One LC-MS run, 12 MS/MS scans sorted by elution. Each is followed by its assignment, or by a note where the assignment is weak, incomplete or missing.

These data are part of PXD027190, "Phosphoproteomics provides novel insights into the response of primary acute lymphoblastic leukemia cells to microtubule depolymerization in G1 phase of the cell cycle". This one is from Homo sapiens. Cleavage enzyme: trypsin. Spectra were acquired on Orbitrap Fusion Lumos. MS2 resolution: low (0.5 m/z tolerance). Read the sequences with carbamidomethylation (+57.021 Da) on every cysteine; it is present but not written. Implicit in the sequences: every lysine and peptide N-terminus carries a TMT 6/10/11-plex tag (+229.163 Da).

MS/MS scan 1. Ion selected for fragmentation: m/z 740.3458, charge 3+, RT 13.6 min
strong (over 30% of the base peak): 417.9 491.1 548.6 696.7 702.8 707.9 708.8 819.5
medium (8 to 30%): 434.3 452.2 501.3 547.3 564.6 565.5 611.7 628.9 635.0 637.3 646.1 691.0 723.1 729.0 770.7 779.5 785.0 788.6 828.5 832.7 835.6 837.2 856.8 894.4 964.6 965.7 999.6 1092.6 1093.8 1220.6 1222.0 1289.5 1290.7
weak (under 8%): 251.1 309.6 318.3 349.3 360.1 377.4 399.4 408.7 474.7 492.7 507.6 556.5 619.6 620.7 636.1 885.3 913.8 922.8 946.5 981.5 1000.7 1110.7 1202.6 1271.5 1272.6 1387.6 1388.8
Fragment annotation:
  547.3 y4
  832.7 y7
  999.6 y8
  564.6 y9++
  964.6 b7
  1092.6 b8
  1220.6 b9
  1387.6 b10
  837.2 b13++
  894.4 b15++
  922.8 b16++
  1289.5 b10-H3PO4
  835.6 b6 or y14-H2O++
  707.9 precursor-H3PO4+++
  965.7 b7 13C
  1000.7 y8 13C
Candidate: SQSSDTEQQS[Phospho]PTSGGGK
Probability correct: 80%
Competing matches: SQSSDTEQQSPTS[Phospho]GGGK (10%)

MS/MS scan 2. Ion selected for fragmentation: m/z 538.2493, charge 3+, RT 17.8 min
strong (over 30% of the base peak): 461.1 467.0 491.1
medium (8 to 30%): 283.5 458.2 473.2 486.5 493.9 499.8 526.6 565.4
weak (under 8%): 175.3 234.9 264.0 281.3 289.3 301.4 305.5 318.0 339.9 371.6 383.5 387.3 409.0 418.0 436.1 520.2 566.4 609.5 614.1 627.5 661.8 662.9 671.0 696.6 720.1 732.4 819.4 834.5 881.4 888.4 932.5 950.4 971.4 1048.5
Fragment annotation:
  175.3 y1
  371.6 y3
  565.4 y5
  283.5 y5++
  732.4 y6
  493.9 y8++
  301.4 b1
  526.6 b3
  627.5 b4
  1048.5 b7
  720.1 b11++
  318.0 y6-H3PO4++
  609.5 b4-H2O
  696.6 b5-H3PO4
  950.4 b7-H3PO4
  566.4 y5 13C
Candidate: APQTS[Phospho]SS[Phospho]PPPVR
Probability correct: 75%
Competing matches: APQTSS[Phospho]S[Phospho]PPPVR (20%)

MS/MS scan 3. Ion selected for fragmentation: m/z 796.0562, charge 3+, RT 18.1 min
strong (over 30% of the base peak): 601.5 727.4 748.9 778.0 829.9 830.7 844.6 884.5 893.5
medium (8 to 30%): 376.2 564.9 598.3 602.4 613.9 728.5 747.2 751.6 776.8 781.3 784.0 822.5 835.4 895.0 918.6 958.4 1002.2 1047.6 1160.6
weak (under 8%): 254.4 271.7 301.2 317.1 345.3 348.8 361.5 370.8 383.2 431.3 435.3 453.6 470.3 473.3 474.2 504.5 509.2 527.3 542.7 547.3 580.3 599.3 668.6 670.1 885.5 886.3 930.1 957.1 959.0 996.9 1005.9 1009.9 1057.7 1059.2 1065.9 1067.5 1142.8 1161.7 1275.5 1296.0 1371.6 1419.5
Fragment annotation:
  376.2 y1
  504.5 y2
  601.5 y3
  301.2 y3++
  918.6 y6
  1047.6 y7
  1160.6 y8
  473.3 b2
  613.9 b9++
  893.5 b14++
  370.8 b5-H3PO4++
  435.3 b6-H3PO4++
  547.3 b8-H2O++
  564.9 b9-H3PO4++
  844.6 b14-H3PO4++
  884.5 b14-H2O++
  957.1 b16-H3PO4++
  474.2 b2 13C
  602.4 y3 13C
  1161.7 y8 13C
Candidate: SRPTS[Phospho]EGSDIESTEPQK
Probability correct: 70%
Competing matches: SRPT[Phospho]SEGSDIESTEPQK (20%)

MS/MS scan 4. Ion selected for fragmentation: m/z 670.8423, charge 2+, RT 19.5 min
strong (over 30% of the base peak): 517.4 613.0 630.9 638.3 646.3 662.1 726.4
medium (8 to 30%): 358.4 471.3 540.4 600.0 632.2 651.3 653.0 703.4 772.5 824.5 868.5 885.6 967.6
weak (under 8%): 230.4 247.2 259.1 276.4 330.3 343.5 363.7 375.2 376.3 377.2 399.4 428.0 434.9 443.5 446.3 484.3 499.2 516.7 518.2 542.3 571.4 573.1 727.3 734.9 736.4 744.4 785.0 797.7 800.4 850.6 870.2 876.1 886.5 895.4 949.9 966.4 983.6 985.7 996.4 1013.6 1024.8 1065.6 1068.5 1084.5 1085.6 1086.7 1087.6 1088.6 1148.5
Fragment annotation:
  276.4 y2
  375.2 y3
  446.3 y4
  517.4 y5
  632.2 y6
  703.4 y7
  358.4 b1
  471.3 b2
  638.3 b3
  824.5 b5
  895.4 b6
  1065.6 b8
  499.2 y5-H2O
  772.5 y8-H3PO4
  885.6 y9-H3PO4
  540.4 b3-H3PO4
  726.4 b5-H3PO4
  868.5 b7-H3PO4
  967.6 b8-H3PO4
  1068.5 b9-H3PO4
  330.3 a1
  662.1 precursor-H2O++
  518.2 y5 13C
  727.3 b5-H3PO4 13C
  886.5 y9-H3PO4 13C
Candidate: QLS[Phospho]ADAAVTR
Probability correct: 99%
Formula: C50[13C]4H95N15[15N]O21P
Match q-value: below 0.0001

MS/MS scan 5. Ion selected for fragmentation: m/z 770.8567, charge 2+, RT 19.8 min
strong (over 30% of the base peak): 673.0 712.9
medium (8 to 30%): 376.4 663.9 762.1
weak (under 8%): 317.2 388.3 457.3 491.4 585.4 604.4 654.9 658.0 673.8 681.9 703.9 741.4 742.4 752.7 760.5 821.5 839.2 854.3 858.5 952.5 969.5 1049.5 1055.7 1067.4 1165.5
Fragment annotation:
  376.4 y1
  491.4 y2
  604.4 y3
  858.5 y5
  317.2 b1
  388.3 b2
  1165.5 b8
  760.5 y5-H3PO4
  969.5 y6-NH3
  1055.7 y7-H3PO4
  457.3 b3-H3PO4
  585.4 b4-H3PO4
  952.5 b7-H3PO4
  1067.4 b8-H3PO4
  762.1 precursor-H2O++
Candidate: SAS[Phospho]QS[Phospho]SLDK
Probability correct: 50%
Competing matches: SAS[Phospho]QSS[Phospho]LDK (45%)

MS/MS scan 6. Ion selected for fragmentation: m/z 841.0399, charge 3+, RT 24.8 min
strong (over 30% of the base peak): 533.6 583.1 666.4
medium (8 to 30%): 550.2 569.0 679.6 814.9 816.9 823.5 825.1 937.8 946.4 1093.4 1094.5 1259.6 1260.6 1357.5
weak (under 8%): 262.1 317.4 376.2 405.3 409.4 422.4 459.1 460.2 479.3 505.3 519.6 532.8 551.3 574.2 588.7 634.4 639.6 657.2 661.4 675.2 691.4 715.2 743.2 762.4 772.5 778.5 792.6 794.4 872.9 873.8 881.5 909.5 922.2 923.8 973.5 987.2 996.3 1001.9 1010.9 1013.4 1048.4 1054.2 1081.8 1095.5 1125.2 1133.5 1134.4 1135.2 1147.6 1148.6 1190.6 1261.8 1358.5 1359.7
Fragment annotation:
  550.2 y5
  1093.4 y10
  1357.5 y12
  634.4 b4
  691.4 b5
  762.4 b6
  909.5 b7
  533.6 b8++
  583.1 b9++
  922.2 b15++
  661.4 y6-H2O
  1259.6 y12-H3PO4
  946.4 y18-H3PO4++
  1054.2 y20-H3PO4++
  1147.6 b9-NH3
  743.2 b13-H3PO4++
  872.9 b15-H3PO4++
  937.8 b16-H3PO4++
  1081.8 b19-H3PO4++
  1125.2 b20-H3PO4++
  679.6 y12++ or y6
  551.3 y5 13C
  1094.5 y10 13C
Candidate: SSETGAFRVPS[Phospho]PGMEEAGCSR
Probability correct: 99%
Formula: C97[13C]4H163N29[15N]O39PS2
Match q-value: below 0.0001

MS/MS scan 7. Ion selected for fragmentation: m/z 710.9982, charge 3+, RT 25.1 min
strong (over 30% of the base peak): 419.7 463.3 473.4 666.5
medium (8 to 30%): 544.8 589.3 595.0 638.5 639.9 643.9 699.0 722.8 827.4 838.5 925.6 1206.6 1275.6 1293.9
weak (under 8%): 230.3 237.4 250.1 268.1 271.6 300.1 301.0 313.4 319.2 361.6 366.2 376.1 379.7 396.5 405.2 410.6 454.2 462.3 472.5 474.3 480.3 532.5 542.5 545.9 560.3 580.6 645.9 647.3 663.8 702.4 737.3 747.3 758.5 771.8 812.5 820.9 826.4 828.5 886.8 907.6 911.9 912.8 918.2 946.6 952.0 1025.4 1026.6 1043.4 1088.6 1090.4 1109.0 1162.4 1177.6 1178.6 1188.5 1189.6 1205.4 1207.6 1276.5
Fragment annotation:
  473.4 y2
  838.5 y5
  419.7 y5++
  925.6 y6
  463.3 y6++
  1088.6 y7
  544.8 y7++
  643.9 y9++
  560.3 b2
  758.5 b4
  1043.4 b7
  1206.6 b8
  542.5 y3-H3PO4
  462.3 b2-H3PO4
  747.3 b5-H3PO4
  595.0 y9-H3PO4++ or b8-H2O++
  638.5 b9-H2O++ or y10-H3PO4++
  827.4 b5-H2O or y6-H3PO4
  1275.6 b9-H2O or y10-H3PO4
  474.3 y2 13C
  1207.6 b8 13C
Candidate: YS[Phospho]PTSPTYSPTS[Phospho]PK
Probability correct: 55%
Competing matches: YSPTS[Phospho]PTYSPTS[Phospho]PK (15%); YSPTS[Phospho]PTYSPT[Phospho]SPK (10%); Y[Phospho]SPTSPTYSPTS[Phospho]PK (5%); none of these (15%)

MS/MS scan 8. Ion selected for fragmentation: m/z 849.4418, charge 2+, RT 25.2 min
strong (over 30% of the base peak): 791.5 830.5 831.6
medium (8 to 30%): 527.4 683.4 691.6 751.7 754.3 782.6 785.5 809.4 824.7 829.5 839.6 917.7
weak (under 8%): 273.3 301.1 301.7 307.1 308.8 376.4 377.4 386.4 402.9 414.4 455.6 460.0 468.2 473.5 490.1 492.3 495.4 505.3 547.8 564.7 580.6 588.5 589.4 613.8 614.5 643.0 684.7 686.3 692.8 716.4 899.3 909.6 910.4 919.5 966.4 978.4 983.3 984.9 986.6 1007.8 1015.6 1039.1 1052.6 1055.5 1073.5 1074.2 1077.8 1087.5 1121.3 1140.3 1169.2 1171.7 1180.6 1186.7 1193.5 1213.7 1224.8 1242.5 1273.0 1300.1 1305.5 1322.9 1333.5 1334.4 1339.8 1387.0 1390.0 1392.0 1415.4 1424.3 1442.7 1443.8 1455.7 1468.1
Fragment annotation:
  376.4 y1
  505.3 y2
  691.6 y4
  917.7 y6
  1171.7 y8
  643.0 y9++
  414.4 b2
  527.4 b3
  614.5 b4
  986.6 y7-H3PO4
  1073.5 y8-H3PO4
  1186.7 y9-H3PO4
  683.4 b5-H3PO4
  909.6 b7-H3PO4
  1224.8 b10-H3PO4
  386.4 a2
  910.4 b7-H3PO4 13C
Candidate: ALLSS[Phospho]PEGEEK
Probability correct: 95%
Formula: C65[13C]8H123N14[15N]2O27P
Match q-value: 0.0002

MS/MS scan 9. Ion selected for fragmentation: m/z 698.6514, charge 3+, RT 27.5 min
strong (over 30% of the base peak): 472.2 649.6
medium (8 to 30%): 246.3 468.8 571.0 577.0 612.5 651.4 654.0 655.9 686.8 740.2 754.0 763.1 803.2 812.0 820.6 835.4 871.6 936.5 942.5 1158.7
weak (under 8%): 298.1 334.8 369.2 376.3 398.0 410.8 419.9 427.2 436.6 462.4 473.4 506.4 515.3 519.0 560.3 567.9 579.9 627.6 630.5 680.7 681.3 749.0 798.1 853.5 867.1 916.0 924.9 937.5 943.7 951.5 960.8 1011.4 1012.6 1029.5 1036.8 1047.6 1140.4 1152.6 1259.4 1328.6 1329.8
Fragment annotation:
  246.3 y2
  472.2 y4
  334.8 y6++
  835.4 y7
  936.5 y8
  468.8 y8++
  1152.6 y10
  577.0 y10++
  612.5 y11++
  560.3 b2
  871.6 b5
  942.5 b6
  1029.5 b7
  1158.7 b8
  579.9 b8++
  630.5 b9++
  651.4 y6-NH3
  419.9 y8-H3PO4++
  567.9 y10-H2O++
  853.5 b5-H2O
  1011.4 b7-H2O
  571.0 b8-H2O++
  1328.6 b10-H3PO4
  763.1 b12-H3PO4++
  916.0 b14-H2O++
  803.2 b12-H2O++ or y15-NH3++
  473.4 y4 13C
  937.5 y8 13C
  1012.6 b7-H2O 13C
Candidate: Y[Phospho]SPTLASETS[Phospho]PVPEAR
Probability correct: 98%
Formula: C82[13C]4H139N20[15N]O35P2

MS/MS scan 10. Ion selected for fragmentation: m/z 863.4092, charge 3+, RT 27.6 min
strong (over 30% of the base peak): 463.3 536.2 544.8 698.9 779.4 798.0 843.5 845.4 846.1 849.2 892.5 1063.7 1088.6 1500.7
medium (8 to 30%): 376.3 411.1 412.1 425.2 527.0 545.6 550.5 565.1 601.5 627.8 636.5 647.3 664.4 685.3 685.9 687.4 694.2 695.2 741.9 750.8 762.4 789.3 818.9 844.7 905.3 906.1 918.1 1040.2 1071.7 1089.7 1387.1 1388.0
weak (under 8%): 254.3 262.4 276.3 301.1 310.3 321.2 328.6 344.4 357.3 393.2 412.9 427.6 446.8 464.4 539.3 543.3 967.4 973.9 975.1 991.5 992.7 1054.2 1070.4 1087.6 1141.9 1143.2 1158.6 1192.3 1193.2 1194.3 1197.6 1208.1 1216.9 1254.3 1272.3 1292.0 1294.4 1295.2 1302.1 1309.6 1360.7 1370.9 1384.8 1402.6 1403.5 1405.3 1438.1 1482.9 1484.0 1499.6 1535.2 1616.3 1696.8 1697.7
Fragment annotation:
  376.3 y1
  463.3 y2
  550.5 y3
  664.4 y4
  779.4 y5
  892.5 y6
  446.8 y6++
  991.5 y7
  1088.6 y8
  544.8 y8++
  601.5 y9++
  687.4 b5
  694.2 b11++
  1500.7 b12
  1696.8 b14
  849.2 b14++
  905.3 b15++
  1063.7 b18++
  647.3 y4-NH3
  762.4 y5-NH3
  1071.7 y8-NH3
  843.5 b7-H3PO4
  627.8 b10-H2O++
  685.3 b11-H2O++
  1402.6 b12-H3PO4
  741.9 b12-H2O++
  750.8 b12++ or b13-H3PO4++
  464.4 y2 13C
  844.7 b7-H3PO4 13C
  1089.7 y8 13C
  1403.5 b12-H3PO4 13C
  1697.7 b14 13C
Candidate: NGTGQS[Phospho]SDSEDLPVLDNSSK
Probability correct: 55%
Competing matches: NGTGQSS[Phospho]DSEDLPVLDNSSK (25%); NGTGQSSDS[Phospho]EDLPVLDNSSK (15%)

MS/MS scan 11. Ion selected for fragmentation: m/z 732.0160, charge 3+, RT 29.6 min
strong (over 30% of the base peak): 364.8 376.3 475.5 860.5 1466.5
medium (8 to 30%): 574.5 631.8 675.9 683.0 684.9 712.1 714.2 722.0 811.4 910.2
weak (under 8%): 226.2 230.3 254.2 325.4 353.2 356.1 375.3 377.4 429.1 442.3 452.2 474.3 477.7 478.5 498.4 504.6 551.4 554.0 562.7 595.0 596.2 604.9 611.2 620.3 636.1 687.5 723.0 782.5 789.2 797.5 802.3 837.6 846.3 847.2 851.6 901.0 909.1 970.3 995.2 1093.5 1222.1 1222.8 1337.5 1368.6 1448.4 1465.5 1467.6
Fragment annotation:
  376.3 y1
  475.5 y2
  574.5 y3
  631.8 y4
  364.8 y5++
  442.3 b2
  1093.5 b7
  1222.8 b8
  1337.5 b9
  1466.5 b10
  860.5 b13++
  910.2 b14++
  562.7 b8-H3PO4++
  620.3 b9-H3PO4++
  1368.6 b10-H3PO4
  684.9 b10-H3PO4++
  851.6 b13-H2O++
  377.4 y1 13C
  1467.6 b10 13C
Candidate: VLS[Phospho]STS[Phospho]EEDEPGVVK
Probability correct: 40%
Competing matches: VLSS[Phospho]TS[Phospho]EEDEPGVVK (25%); VLS[Phospho]S[Phospho]TSEEDEPGVVK (15%); VLSST[Phospho]S[Phospho]EEDEPGVVK (5%)

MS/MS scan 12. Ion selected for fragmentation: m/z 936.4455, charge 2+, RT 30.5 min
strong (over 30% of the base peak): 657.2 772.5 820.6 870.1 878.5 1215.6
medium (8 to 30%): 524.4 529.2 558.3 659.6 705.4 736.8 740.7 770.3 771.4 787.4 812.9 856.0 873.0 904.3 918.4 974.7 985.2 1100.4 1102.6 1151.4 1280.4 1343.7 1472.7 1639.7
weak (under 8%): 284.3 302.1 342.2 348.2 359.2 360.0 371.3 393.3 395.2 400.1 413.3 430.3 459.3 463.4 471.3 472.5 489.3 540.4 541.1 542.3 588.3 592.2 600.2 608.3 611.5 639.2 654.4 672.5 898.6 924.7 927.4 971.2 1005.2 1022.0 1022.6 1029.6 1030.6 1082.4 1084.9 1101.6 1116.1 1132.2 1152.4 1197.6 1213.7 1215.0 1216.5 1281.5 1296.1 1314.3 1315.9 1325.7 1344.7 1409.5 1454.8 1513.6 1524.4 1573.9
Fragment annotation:
  400.1 y3
  529.2 y4
  657.2 y5
  770.3 y6
  1100.4 y9
  359.2 b1
  430.3 b2
  558.3 b3
  772.5 b5
  1102.6 b8
  1215.6 b9
  1343.7 b10
  1472.7 b11
  1573.9 b12
  302.1 y3-H3PO4
  639.2 y5-H2O
  1082.4 y9-H2O
  540.4 b3-H2O
  541.1 b3-NH3
  1197.6 b9-H2O
  1325.7 b10-H2O
  927.4 precursor-H2O++
  1101.6 y9 13C
Candidate: EAQTLDSQIQETS[Phospho]I
Probability correct: 99%
Formula: C72[13C]4H128N18[15N]O33P
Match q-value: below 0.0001